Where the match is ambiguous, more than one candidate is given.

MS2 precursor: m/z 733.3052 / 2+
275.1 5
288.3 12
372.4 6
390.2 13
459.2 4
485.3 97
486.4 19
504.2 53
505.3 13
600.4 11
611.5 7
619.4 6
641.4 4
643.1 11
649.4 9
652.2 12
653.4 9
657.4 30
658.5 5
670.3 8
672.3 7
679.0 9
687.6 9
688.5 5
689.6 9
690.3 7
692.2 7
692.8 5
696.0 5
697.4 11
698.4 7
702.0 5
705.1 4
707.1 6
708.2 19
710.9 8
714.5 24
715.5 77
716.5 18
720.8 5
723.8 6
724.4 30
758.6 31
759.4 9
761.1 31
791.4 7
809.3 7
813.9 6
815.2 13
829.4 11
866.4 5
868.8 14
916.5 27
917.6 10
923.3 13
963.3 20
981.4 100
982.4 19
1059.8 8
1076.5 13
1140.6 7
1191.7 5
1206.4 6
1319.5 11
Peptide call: C(cam)GGDC(cam)SATGDPQLK
Conf.: 0.99
Theoretical neutral mass: 1464.5973 Da
Matched intensity: 52%
Cleavages seen: 10 of 13
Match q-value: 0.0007
Peak labels:
275.1 5 b3
288.3 12 unassigned
372.4 6 unassigned
390.2 13 b4
459.2 4 unassigned
485.3 97 y4
486.4 19 y4 13C
504.2 53 unassigned
505.3 13 unassigned
600.4 11 y5
611.5 7 unassigned
619.4 6 unassigned
641.4 4 unassigned
643.1 11 unassigned
649.4 9 unassigned
652.2 12 unassigned
653.4 9 unassigned
657.4 30 y6
658.5 5 y6 13C
670.3 8 unassigned
672.3 7 unassigned
679.0 9 unassigned
687.6 9 unassigned
688.5 5 unassigned
689.6 9 unassigned
690.3 7 b7-18
692.2 7 unassigned
692.8 5 unassigned
696.0 5 unassigned
697.4 11 unassigned
698.4 7 unassigned
702.0 5 unassigned
705.1 4 unassigned
707.1 6 unassigned
708.2 19 b7
710.9 8 unassigned
714.5 24 unassigned
715.5 77 unassigned
716.5 18 unassigned
720.8 5 unassigned
723.8 6 unassigned
724.4 30 parent-18^2
758.6 31 y7
759.4 9 y7 13C
761.1 31 unassigned
791.4 7 b8-18
809.3 7 b8
813.9 6 unassigned
815.2 13 unassigned
829.4 11 y8
866.4 5 b9
868.8 14 unassigned
916.5 27 y9
917.6 10 y9 13C
923.3 13 unassigned
963.3 20 b10-18
981.4 100 b10
982.4 19 b10 13C
1059.8 8 unassigned
1076.5 13 y10
1140.6 7 unassigned
1191.7 5 y11
1206.4 6 b12
1319.5 11 b13

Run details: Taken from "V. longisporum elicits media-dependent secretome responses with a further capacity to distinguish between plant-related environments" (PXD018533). Taxonomy: Verticillium longisporum. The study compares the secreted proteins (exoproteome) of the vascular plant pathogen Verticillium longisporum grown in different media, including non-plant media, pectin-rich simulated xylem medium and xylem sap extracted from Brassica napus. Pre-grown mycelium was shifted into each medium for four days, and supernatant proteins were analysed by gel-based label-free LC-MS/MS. Sample details: strain: Vl43; material: culture supernatant (exoproteome); medium: simulated xylem medium; time: 4 days in test medium after 4 days pre-culture. Enzymatic digestion was performed using trypsin. The instrument in this experiment was LTQ Orbitrap Velos; ions were fragmented by CID. Fragment tolerance: 0.5 m/z.